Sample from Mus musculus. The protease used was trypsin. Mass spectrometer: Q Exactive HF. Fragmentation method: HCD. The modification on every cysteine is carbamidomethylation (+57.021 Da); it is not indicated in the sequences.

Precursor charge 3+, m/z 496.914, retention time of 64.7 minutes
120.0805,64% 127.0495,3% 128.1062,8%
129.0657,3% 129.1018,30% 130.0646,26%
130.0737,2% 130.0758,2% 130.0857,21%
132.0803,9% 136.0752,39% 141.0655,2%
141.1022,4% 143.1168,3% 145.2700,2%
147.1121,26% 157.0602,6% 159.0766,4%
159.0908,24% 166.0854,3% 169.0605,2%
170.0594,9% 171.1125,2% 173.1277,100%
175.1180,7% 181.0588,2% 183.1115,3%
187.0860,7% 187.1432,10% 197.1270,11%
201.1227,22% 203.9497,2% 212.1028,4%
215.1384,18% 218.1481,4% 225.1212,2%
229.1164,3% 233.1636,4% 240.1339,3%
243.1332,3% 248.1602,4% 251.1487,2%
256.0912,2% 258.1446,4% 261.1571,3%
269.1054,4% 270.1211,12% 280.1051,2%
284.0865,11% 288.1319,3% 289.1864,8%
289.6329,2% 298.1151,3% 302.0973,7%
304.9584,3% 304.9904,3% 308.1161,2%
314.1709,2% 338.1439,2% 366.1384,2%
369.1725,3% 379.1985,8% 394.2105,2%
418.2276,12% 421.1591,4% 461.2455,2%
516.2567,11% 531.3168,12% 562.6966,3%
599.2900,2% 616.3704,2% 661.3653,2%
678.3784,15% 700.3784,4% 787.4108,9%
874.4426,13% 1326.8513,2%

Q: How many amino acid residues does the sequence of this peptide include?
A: It contains 14 residues.

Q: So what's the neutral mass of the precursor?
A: It is 1487.720 Da, since (m/z − 1.00728) × 3 gives that value.

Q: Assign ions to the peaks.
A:
mz,ion
173.1277,a2
129.1018,y1-18
147.1121,y1
201.1227,b2
130.0857,y1-17
874.4426,y8
284.0865,int(EGD-18)
516.2567,y4
787.4108,y7
379.1985,y3
302.0973,int(EGD)
700.3784,y6
248.1602,y2
183.1115,b2-18
369.1725,b4-18
394.2105,y7^2+

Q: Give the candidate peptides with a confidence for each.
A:
* SIEGDLSSAIHMTK (99%)

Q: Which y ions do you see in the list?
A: y1, y2, y3, y4, y6, y7 and y8.

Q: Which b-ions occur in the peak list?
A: b2.

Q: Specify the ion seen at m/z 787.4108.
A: The peak at m/z 787.4108 is assigned to y7, which represents the last 7 residues (SAIHMTK), charge 1+.